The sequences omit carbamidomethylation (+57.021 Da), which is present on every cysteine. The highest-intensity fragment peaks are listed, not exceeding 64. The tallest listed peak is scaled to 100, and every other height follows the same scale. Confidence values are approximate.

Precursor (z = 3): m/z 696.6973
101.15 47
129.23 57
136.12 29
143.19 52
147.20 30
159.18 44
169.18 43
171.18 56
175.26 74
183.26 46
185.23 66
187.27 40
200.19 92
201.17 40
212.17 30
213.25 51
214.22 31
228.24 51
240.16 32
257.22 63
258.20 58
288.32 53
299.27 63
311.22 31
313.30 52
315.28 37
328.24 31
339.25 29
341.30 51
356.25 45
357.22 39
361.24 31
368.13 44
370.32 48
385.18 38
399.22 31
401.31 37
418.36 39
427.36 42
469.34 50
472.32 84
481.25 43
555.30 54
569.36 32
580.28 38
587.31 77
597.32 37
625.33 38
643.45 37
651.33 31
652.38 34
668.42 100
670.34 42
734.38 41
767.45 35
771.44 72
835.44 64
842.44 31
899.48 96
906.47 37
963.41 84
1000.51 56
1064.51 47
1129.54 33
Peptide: VAQGAQLVQETGATM[+15.9949]DAILR 0.99
Mods: oxidation on M15; Formula: C87H150N26O31S; Calculated monoisotopic mass: 2087.0681 Da; Mass error: +0.9 ppm; Bond coverage: 17 of 19; Measured neutral mass: 2087.070 Da; Residues whose order the peaks leave open: V1-A2, V8-Q9
Peak annotations: 143.19 [a2+] | 171.18 [b2+] | 175.26 [y1+] | 288.32 [y2+] | 299.27 [b3+] | 339.25 [b4-NH3+] | 356.25 [b4+] | 401.31 [y3+] | 427.36 [b5+] | 472.32 [y4+] | 555.30 [b6+] | 587.31 [y5+] | 597.32 [y11++] | 668.42 [b7+] | 734.38 [y6+] | 767.45 [b8+ or y14++] | 835.44 [y7+] | 906.47 [y8+] | 963.41 [y9+] | 1064.51 [y10+]

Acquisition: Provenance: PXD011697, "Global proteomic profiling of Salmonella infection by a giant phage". Sample source (organism): Salmonella phage SPN3US. Experimental condition: material: cells; medium: M9CA medium with glucose. Digestion protease: trypsin. MS/MS acquired on Orbitrap Fusion Lumos. Fragment m/z values are accurate only to about 0.5.